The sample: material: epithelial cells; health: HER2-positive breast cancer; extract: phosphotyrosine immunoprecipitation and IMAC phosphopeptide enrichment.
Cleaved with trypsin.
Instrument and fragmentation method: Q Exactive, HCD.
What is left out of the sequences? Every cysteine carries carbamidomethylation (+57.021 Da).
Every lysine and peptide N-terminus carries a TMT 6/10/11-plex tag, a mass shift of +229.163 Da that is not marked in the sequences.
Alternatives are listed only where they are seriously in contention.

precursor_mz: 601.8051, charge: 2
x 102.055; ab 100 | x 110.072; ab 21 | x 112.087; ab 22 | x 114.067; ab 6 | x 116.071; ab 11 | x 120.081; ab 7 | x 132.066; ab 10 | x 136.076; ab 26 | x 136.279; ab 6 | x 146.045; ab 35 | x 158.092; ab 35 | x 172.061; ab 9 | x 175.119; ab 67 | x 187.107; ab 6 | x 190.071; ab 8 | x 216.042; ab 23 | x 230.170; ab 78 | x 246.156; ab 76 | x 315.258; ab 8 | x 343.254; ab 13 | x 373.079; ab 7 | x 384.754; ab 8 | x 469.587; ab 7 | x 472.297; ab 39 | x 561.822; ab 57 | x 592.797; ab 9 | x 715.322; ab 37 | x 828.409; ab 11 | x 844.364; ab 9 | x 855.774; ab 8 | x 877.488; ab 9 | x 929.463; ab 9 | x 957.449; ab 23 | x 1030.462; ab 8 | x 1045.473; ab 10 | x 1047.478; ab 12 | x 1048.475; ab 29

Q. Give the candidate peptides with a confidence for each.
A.
* IEY(+79.97)IEAR (0.99)

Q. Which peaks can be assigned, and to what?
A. 175.119 [y1]; 246.156 [y2]; 343.254 [b1]; 472.297 [b2]; 715.322 [b3]; 828.409 [b4]; 957.449 [b5]; 158.092 [y1-17]; 315.258 [a1]; 929.463 [a5]; 592.797 [parent-18^2+]; 373.079 [int. EY(+79.97)]; 102.055 [imm(E)]; 112.087 [imm(R-17)]; 136.076 [imm(Y)]; 216.042 [imm(Y(ph))]; 230.170 [intact tag]

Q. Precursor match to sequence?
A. A theoretical m/z of 601.8046 puts the error at +0.8 ppm.

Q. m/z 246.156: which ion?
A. The ion y2 accounts for m/z 246.156: the last 2 residues (AR), charge 1+.

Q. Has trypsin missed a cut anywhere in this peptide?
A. Zero.

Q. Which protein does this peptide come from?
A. Protein BRICK1 (BRK1, Q8WUW1), residues 61 to 67.